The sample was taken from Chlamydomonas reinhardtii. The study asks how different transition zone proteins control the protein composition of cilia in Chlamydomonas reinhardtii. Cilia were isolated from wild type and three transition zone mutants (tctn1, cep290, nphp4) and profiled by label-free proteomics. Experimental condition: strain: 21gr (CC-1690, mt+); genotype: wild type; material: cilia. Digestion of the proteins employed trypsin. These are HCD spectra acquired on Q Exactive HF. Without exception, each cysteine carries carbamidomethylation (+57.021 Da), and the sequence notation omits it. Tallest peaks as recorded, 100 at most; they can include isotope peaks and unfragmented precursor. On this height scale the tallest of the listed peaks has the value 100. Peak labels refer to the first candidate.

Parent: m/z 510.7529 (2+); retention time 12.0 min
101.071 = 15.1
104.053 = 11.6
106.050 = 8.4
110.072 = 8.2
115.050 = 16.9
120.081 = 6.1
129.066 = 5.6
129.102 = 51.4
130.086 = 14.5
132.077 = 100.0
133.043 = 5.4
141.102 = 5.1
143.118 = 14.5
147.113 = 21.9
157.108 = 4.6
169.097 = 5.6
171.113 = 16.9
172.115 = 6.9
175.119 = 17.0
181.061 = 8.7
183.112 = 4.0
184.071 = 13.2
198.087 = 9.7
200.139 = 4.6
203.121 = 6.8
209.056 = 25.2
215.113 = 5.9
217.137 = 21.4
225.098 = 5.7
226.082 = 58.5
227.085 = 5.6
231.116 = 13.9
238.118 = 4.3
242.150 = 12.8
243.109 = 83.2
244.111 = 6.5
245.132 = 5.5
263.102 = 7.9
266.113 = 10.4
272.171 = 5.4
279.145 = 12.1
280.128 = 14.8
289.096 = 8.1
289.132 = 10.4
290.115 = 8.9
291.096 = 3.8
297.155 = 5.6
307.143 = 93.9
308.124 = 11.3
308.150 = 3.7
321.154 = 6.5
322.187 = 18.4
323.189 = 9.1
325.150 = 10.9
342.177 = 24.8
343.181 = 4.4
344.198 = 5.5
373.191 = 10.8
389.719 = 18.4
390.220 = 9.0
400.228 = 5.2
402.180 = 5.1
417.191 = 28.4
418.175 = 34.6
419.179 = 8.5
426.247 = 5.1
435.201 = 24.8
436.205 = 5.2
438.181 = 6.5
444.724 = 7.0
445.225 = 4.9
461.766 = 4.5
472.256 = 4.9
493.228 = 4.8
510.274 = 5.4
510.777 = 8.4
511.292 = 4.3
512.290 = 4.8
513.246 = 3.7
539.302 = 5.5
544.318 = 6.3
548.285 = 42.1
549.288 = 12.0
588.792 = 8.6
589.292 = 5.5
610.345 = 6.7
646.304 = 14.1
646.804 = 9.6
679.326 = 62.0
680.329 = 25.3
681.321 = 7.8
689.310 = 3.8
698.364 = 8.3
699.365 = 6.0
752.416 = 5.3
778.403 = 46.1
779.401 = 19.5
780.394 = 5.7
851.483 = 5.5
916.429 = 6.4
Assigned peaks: y1 (147.113), y2 (307.143), y3 (435.201), y4 (548.285), y5 (679.326), b2 (243.109), b3 (342.177), y1-H2O (129.102), y1-NH3 (130.086), y2-H2O (289.132), y2-NH3 (290.115), y3-H2O (417.191), y3-NH3 (418.175), b2-H2O (225.098), b2-NH3 (226.082), b3-NH3 (325.150), a2 (215.113), internal VM-CO (203.121), internal ML-CO (217.137), internal VM (231.116), internal LQ (242.150), internal ML (245.132), internal QC (289.096), internal VML (344.198), internal MLQ (373.191), internal LQC (402.180), internal QVML (472.256), imm Q (101.071), imm M (104.053), imm C(cam) (133.043), b2-NH3 isotope (227.085), b2 isotope (244.111), b3 isotope (343.181), y3-NH3 isotope (419.179), y3 isotope (436.205), y4 isotope (549.288), y5 isotope (680.329)
Possible identities:
#1 NQVMLQCK 0.99
Calculated mass: 1019.4892 Da
Intensity explained: 54%
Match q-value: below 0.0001
Organism: Chlamydomonas reinhardtii
Order taken from the database: N1-Q2